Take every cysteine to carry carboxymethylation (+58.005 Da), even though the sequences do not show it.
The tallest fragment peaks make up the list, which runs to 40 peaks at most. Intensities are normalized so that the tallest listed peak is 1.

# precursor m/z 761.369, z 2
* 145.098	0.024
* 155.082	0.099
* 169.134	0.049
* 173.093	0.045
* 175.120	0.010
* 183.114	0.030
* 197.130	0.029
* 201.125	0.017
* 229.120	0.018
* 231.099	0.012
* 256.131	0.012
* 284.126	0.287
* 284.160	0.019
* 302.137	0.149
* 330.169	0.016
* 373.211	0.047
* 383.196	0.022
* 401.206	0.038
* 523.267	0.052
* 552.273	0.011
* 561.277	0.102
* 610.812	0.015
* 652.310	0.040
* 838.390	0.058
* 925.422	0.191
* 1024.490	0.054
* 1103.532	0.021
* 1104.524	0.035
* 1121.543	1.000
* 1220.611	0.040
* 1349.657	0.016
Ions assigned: a2 at 145.10; b2-H2O at 155.08; int. VP-CO at 169.13; b2 at 173.09; y1 at 175.12; int. VP at 197.13; int. EV-CO at 201.13; int. EV at 229.12; int. TE at 231.10; b3-H2O at 284.13; int. PVS at 284.16; b3 at 302.14; int. TEV at 330.17; a4 at 373.21; b4-H2O at 383.20; b4 at 401.21; y4 at 523.27; y9-H2O^2+ at 552.27; y9^2+ at 561.28; y10^2+ at 610.81; y5 at 652.31; y6 at 838.39; y7 at 925.42; y8 at 1024.49; y9-H2O at 1103.53; y9-NH3 at 1104.52; y9 at 1121.54; y10 at 1220.61; y11 at 1349.66
Rank 1: ATEVPVSWESFNR
Probability: 0.99
Alternative assignments: none found
Chemical formula: C68H100N18O22; Matched intensity: 98%; Observed mass: 1520.723 Da

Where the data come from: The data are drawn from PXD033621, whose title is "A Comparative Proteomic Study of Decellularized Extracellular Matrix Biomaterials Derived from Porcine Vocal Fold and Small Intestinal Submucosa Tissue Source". The biological source of the sample is Sus scrofa. Proteolytic enzyme: trypsin. Instrument: Orbitrap Fusion.